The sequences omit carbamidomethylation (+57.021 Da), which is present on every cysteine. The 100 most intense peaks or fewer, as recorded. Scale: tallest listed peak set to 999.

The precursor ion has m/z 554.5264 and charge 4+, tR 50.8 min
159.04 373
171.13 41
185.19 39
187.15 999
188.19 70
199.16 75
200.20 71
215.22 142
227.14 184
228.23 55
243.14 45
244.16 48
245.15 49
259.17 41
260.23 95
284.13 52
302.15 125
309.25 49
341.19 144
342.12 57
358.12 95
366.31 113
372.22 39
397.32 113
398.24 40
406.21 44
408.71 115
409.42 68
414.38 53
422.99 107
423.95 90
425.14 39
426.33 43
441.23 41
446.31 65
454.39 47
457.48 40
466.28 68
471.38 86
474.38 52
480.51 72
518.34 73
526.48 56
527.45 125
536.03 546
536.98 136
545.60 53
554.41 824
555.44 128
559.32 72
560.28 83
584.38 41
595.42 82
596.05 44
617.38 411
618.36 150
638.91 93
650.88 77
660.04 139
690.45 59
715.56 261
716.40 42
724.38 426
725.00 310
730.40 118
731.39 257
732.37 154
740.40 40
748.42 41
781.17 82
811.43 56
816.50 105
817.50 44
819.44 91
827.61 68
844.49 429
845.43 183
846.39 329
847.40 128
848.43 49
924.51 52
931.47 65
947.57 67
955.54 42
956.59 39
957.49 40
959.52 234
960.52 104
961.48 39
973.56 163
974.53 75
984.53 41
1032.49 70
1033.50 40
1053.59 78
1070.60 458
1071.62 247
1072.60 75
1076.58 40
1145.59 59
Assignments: y2 +LK at 260.23, y3 +H at 397.32, y4 +Y at 560.28, y5 +G at 617.38, y6 +L at 730.40, y7 +N at 844.49, y7^2 at 422.99, y8 +E at 973.56, y9 +P at 1070.60, y9^2 at 536.03, y16^2 at 957.49, y16^3 at 638.91, b2 +GE at 187.15, b3 +D at 302.15, b9 at 1032.49, b10 +L at 1145.59, y8-H2O at 955.54, b3-H2O at 284.13, b15-H2O^2 at 819.44, a2 at 159.04, y3 M+1 at 398.24, y5 M+1 at 618.36, y7 M+1 at 845.43, y8 M+1 at 974.53, b9 M+1 at 1033.50, y9 M+1 at 1071.62
Likeliest peptide: GEDPFRTDNLPENLGYHLK (confidence 99%)
Mods: none
Molecular formula: C98H147N27O32
Calculated monoisotopic mass: 2214.0705 Da
Bond coverage: 11 of 18
Protein: AMP deaminase 1 (AMPD1, P23109)
Location: 191-209
Species: Homo sapiens
Precursor neutral mass: 2214.076 Da
Residues the ladder does not order: G1-E2, P4-N9, L18-K19

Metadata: The analysed material came from Homo sapiens. The sample: material: skeletal muscle biopsy; clinical group: healthy (no neuromuscular disorder); extract: whole tissue protein lysate, tryptic digest. Digestion: trypsin. Instrument: Orbitrap Fusion Lumos; fragmentation: HCD. Fragments were measured at unit resolution, so match them within 0.5 m/z.